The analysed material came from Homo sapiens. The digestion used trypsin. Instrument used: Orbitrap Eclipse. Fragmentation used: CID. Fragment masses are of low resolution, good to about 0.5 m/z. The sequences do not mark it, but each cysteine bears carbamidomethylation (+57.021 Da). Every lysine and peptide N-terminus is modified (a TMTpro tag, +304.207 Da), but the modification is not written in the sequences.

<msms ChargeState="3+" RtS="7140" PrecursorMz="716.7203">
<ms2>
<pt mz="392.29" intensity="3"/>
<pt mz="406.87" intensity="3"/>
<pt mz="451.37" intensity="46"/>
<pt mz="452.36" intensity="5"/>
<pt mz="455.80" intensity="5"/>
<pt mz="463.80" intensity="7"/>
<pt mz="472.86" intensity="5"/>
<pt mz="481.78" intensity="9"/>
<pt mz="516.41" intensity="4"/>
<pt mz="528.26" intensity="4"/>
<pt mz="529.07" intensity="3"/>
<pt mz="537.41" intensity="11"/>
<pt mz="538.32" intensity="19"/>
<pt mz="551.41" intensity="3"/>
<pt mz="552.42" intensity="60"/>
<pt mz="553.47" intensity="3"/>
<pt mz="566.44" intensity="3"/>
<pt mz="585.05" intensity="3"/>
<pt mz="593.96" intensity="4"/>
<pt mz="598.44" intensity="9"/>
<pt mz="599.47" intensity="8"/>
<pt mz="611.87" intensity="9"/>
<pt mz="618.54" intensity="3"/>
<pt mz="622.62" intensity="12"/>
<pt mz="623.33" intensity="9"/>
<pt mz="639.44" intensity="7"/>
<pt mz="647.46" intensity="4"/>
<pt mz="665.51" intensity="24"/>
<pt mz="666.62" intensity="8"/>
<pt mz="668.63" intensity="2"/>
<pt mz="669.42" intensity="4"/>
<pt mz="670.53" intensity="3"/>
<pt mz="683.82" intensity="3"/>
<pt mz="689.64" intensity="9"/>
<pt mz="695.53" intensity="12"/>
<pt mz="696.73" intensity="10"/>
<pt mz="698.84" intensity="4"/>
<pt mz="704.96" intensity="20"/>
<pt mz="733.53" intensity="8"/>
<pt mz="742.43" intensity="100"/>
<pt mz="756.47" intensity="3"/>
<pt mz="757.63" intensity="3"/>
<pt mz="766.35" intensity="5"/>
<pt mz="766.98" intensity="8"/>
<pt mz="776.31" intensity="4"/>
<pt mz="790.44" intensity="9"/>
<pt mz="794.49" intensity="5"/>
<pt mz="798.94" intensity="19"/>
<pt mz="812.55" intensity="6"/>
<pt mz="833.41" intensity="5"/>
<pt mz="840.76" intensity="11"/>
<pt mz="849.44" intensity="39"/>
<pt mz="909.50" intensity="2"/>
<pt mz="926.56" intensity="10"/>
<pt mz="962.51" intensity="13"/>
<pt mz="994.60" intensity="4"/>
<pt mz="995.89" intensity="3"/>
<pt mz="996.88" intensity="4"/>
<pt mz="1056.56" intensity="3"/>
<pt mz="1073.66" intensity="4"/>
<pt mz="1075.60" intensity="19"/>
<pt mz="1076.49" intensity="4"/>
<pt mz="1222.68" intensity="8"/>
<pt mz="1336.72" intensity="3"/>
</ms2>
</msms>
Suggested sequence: SPNTEEIFNM[+15.9949]LTK
ID confidence: confident
Mods: oxidation on M10
Elemental formula: C82[13C]14H156N18[15N]4O30S
Calculated monoisotopic mass: 2147.1430 Da
Error: -1.8 ppm
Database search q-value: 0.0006
Protein match: Transcription elongation factor SPT6 (SUPT6H, Q7KZ85)
Location: 1143-1155
Protein's organism: Homo sapiens
Precursor neutral mass: 2147.139 Da
Order not fixed by the main ion series: P2-E5
Peak annotations: 392.29 b1; 406.87 y4 2+; 451.37 y1; 452.36 y1 M+1; 463.80 y5 2+; 472.86 b6-H2O 2+; 481.78 b6 2+; 537.41 y6 2+; 538.32 b7 2+; 552.42 y2; 553.47 y2 M+1; 593.96 y7 2+; 611.87 b8 2+; 647.46 y3-H2O; 665.51 y3; 666.62 y3 M+1; 733.53 b10-H2O 2+; 742.43 b10 2+; 794.49 y4-H2O; 798.94 b11 2+; 812.55 y4; 833.41 b5; 840.76 b12-H2O 2+; 849.44 b12 2+; 909.50 y5-NH3; 926.56 y5; 962.51 b6; 1073.66 y6; 1075.60 b7; 1076.49 b7 M+1; 1222.68 b8; 1336.72 b9